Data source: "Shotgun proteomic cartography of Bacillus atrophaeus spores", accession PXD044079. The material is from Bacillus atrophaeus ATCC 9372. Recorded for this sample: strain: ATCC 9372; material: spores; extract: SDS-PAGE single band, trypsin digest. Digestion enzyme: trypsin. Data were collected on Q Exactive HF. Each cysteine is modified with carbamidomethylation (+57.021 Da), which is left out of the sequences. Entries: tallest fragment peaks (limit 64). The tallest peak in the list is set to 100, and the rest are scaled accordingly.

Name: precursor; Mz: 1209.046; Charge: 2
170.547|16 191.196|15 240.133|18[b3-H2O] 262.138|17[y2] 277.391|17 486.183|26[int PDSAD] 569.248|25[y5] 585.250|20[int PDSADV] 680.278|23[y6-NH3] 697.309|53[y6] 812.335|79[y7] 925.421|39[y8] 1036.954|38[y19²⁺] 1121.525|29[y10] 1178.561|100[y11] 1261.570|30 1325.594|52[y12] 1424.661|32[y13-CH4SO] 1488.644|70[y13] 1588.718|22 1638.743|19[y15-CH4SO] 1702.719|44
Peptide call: VSASPDSADVYM[Oxidation]GPVIDQGSYDK
Reliability: 90%
Elemental formula: C103H157N25O40S; Calculated mass: 2416.0740 Da; Share of listed intensity explained: 82%; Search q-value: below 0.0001; Species: Bacillus atrophaeus